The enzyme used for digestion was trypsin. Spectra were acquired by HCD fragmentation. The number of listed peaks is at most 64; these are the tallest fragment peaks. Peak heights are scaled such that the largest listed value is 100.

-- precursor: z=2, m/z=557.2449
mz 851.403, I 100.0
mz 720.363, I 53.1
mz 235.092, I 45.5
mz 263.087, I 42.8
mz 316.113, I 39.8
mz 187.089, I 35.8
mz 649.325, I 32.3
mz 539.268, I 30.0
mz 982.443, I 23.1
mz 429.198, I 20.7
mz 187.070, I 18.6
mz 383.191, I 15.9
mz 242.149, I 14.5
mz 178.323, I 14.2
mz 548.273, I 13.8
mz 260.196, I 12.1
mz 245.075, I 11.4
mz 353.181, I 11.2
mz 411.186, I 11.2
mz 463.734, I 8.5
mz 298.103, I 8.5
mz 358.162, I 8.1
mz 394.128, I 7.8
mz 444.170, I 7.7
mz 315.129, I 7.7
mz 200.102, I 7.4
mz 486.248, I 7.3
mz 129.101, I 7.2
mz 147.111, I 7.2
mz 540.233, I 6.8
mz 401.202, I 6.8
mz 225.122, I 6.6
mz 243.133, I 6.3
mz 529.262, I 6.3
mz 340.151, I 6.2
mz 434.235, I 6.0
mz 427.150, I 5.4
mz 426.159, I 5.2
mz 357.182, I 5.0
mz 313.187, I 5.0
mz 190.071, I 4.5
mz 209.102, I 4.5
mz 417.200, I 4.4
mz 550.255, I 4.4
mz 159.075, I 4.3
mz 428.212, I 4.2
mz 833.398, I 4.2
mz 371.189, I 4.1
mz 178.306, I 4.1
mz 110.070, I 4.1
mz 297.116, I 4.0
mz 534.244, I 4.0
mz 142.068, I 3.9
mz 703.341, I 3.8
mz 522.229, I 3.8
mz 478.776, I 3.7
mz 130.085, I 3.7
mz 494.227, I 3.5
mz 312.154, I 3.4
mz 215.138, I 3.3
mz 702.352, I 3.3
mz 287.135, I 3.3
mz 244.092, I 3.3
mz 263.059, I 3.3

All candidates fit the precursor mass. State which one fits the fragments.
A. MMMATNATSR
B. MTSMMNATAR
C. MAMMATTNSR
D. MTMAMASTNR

A

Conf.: 0.99
Fragment matches: a2 235.092, b2-H2O 245.075, b2 263.087, internal-ATN 287.135, b3 394.128, y8-H2O²⁺ 417.200, y4 434.235, y5 548.273, y6 649.325, y7-H2O 702.352, y7-NH3 703.341, y7 720.363, y8-H2O 833.398, y8 851.403, y9 982.443